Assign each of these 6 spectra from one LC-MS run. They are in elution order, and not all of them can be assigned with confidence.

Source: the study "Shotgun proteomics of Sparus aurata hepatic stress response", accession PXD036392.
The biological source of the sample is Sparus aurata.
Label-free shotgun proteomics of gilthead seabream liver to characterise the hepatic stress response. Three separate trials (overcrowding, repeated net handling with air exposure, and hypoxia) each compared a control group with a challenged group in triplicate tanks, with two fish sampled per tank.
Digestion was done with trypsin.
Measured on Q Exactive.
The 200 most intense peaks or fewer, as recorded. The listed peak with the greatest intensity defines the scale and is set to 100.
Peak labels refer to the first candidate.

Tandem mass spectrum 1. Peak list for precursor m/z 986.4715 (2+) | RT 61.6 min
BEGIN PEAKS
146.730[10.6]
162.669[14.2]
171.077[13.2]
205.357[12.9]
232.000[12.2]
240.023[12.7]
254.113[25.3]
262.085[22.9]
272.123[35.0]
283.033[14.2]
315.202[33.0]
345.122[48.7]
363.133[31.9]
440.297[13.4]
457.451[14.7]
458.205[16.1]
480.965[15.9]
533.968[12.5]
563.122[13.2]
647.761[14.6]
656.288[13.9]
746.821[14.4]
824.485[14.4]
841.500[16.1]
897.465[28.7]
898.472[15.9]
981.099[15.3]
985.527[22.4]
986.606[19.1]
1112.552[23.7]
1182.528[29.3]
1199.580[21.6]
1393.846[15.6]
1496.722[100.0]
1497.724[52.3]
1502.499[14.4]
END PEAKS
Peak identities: 315.202 y3 +PAK, 897.465 y8, 1112.552 y11 +GSA, 1199.580 y12 +S, 1496.722 y15 +PEA, 262.085 b2 +TC(cam), 363.133 b3 +T, 345.122 b3-H2O, 458.205 b4-H2O, 898.472 y8 M+1, 1497.724 y15 M+1
Suggested sequence: TC(cam)TLPEASGSAPQEIDPAK
How sure: high, 90%
Not ruled out: n/a
Formula: C82H134N22O32S; Calculated monoisotopic mass: 1970.9255 Da; Taxon: Sparus aurata; Neutral mass: 1970.928 Da

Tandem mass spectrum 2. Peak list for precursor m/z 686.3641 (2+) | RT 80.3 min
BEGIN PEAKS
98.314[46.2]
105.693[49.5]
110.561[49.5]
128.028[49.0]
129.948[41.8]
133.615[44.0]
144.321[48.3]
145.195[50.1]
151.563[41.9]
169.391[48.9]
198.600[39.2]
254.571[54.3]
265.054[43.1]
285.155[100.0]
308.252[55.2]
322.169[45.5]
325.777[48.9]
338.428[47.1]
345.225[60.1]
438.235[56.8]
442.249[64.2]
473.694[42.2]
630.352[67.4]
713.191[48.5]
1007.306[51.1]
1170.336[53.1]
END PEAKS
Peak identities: 345.225 y3 +GLR, 630.352 y6 +LGD, 285.155 b3 +IGN, 442.249 y4-H2O
Suggested sequence: IGNLQTDLGDGLR
How sure: high, 90%
Not ruled out: n/a
Formula: C57H98N18O21; Calculated monoisotopic mass: 1370.7154 Da; Taxon: Sparus aurata; Neutral mass: 1370.714 Da

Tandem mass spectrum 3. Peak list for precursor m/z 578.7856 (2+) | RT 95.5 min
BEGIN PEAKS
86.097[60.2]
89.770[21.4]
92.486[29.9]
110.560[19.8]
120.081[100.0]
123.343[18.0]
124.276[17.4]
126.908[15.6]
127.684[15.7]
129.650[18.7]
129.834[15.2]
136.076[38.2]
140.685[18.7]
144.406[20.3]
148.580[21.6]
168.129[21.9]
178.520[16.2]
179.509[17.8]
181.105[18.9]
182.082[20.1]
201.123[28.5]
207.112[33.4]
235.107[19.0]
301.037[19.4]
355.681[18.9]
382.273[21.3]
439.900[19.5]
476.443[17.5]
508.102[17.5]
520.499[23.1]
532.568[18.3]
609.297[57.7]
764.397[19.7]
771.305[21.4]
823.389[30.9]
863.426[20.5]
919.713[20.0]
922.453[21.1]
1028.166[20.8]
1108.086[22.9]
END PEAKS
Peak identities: 609.297 y5, 823.389 y7 +DV, 922.453 y8 +V, 235.107 b2 +FS, 207.112 a2, 120.081 Imm-F
Suggested sequence: FSVDVFGETR
How sure: high, 90%
Not ruled out: n/a
Formula: C52H77N13O17; Calculated monoisotopic mass: 1155.5560 Da; Taxon: Sparus aurata; Neutral mass: 1155.557 Da

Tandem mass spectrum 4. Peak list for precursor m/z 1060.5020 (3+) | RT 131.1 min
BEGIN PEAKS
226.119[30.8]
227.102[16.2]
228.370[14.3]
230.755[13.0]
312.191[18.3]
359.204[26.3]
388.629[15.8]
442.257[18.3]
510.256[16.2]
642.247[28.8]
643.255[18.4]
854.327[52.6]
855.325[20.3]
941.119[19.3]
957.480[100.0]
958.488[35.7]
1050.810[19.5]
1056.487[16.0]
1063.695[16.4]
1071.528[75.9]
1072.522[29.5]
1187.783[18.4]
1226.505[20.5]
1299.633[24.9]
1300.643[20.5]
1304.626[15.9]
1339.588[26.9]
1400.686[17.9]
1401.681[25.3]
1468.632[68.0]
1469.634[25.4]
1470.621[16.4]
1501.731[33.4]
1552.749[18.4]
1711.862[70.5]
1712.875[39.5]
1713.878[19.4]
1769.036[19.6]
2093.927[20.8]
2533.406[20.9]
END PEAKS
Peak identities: 359.204 y3 +SPR, 957.480 y8, 1071.528 y9 +N, 1299.633 y11 +DI, 1400.686 y12 +T, 1501.731 y13 +T, 1711.862 y15 +PI, 642.247 b5, 854.327 b7 +PD, 1226.505 b10 +PQF, 1339.588 b11 +I, 1468.632 b12 +E, 226.119 internal-PQ, 227.102 internal-EP, 312.191 internal-PIT, 643.255 b5 M+1, 855.325 b7 M+1, 958.488 y8 M+1, 1300.643 y11 M+1, 1401.681 y12 M+1, 1469.634 b12 M+1, 1712.875 y15 M+1, 1713.878 y15 M+2
Suggested sequence: MQHMNPDPQFIEPITTDINPEC(cam)LVSPR
How sure: high, 90%
Not ruled out: n/a
Formula: C137H215N37O44S3; Calculated monoisotopic mass: 3178.4886 Da; Taxon: Sparus aurata; Neutral mass: 3178.484 Da

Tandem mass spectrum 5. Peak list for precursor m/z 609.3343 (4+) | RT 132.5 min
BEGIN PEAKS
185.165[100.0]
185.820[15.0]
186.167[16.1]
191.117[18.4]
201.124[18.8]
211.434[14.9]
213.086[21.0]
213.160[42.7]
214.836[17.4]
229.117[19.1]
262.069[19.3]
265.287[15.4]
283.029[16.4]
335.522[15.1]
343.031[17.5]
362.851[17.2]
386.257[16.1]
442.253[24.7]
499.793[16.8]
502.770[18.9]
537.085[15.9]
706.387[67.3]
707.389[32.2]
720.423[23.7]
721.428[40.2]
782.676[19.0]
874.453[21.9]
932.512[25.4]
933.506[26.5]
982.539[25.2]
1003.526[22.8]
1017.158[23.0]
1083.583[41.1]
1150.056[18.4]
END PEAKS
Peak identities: 706.387 y6, 982.539 y8 +YL, 1083.583 y9 +T, 874.453 y15++, 213.160 b2 +VL, 185.165 a2, 186.167 a2 M+1, 707.389 y6 M+1
Suggested sequence: VLAFGAKPESTLHTYLPSFLSR
How sure: low, 60%
Not ruled out: other (low, 40%)
Neutral mass: 2433.308 Da

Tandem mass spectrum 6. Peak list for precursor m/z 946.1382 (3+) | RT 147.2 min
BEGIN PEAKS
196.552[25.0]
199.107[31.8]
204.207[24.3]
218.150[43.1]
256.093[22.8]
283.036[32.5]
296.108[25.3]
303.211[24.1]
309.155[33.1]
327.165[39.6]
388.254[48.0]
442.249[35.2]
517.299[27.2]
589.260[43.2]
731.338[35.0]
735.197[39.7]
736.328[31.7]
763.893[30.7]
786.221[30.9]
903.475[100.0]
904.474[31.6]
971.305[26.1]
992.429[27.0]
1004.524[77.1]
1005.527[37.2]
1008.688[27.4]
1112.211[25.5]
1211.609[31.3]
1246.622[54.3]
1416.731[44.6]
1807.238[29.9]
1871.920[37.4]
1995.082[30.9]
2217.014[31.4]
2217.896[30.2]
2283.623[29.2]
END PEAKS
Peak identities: 218.150 y2 +AK, 388.254 y4 +AV, 517.299 y5 +E, 903.475 y9, 1004.524 y10 +T, 1246.622 y12 +NQ, 1416.731 y14 +GL, 589.260 b5, 736.328 b6 +F, 763.893 y15-H2O++, 199.107 internal-PT, 309.155 internal-PTQ-H2O, 327.165 internal-PTQ, 731.338 internal-PTQFQE, 904.474 y9 M+1, 1005.527 y10 M+1
Suggested sequence: FDPTQFQESIVQGLNQTGTDLEAVAK
How sure: high, 90%
Not ruled out: n/a
Formula: C124H194N32O44; Calculated monoisotopic mass: 2835.3927 Da; Neutral mass: 2835.393 Da